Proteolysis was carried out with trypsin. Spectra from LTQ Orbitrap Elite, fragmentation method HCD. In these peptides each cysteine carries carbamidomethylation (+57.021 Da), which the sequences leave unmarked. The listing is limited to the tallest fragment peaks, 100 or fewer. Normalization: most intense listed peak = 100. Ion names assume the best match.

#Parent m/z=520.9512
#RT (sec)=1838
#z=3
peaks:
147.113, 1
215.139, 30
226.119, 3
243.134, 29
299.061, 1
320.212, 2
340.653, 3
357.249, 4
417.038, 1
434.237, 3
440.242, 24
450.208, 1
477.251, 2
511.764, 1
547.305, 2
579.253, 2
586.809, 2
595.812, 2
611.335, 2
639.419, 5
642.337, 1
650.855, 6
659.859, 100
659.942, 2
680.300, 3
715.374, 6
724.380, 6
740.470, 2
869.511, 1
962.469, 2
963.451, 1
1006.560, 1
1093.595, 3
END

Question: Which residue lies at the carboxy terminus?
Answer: Lysine [K].

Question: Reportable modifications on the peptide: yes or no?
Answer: Modifications to report: none.

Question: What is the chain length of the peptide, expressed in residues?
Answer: It contains 14 residues.

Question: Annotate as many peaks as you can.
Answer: 147.113 -> y1+, 215.139 -> a2+, 226.119 -> internal PQ, 243.134 -> b2+, 320.212 -> y6++, 357.249 -> y3+, 440.242 -> y12+++, 450.208 -> internal PQSH, 547.305 -> y10++, 579.253 -> internal PQSHE, 611.335 -> y11++, 639.419 -> y6+, 650.855 -> y12-H2O++, 659.859 -> y12++, 680.300 -> internal PQSHET, 715.374 -> y13-H2O++, 724.380 -> y13++, 740.470 -> y7+, 869.511 -> y8+, 1006.560 -> y9+, 1093.595 -> y10+

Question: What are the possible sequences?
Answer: IEPQSHETPGKPLK [very strong]